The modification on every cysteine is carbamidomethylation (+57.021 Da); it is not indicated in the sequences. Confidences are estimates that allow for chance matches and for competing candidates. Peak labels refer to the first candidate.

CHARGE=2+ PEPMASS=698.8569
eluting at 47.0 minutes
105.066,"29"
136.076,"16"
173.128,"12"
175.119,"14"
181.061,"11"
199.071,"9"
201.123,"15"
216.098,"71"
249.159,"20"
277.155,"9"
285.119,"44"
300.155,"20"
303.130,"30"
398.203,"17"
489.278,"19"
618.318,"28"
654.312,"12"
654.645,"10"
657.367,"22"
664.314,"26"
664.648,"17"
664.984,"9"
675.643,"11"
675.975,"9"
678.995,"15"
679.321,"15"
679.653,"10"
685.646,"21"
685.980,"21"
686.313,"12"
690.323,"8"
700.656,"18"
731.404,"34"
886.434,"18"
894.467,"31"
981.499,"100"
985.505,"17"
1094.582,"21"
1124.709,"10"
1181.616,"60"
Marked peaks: 136.076 is imm(Y), 173.128 is internal SI-CO, 175.119 is y1+, 199.071 is b2-NH3+, 201.123 is internal SI, 216.098 is b2+, 249.159 is internal YL-CO, 277.155 is internal YL, 285.119 is b3-H2O+, 303.130 is b3+, 398.203 is b4-H2O+, 489.278 is y4+, 618.318 is y5+, 731.404 is y6+, 894.467 is y7+, 981.499 is y8+, 1094.582 is y9+, 1181.616 is y10+
Likeliest peptide: SQSISYLESQVR
Confidence: 99%
Explained intensity: 62%; Protein: Phycobiliprotein ApcE (apcE, Q55544); Protein positions: 299-310; Stretches of unproven order: S1-Q2, S9-V11

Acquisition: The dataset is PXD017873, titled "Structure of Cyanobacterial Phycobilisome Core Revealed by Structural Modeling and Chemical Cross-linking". The sample was prepared from Synechocystis sp. PCC 6803 substr. GT-S. Experimental condition: treatment: BS3 chemical cross-linking. The proteins underwent trypsin digestion. Spectra from Q Exactive HF.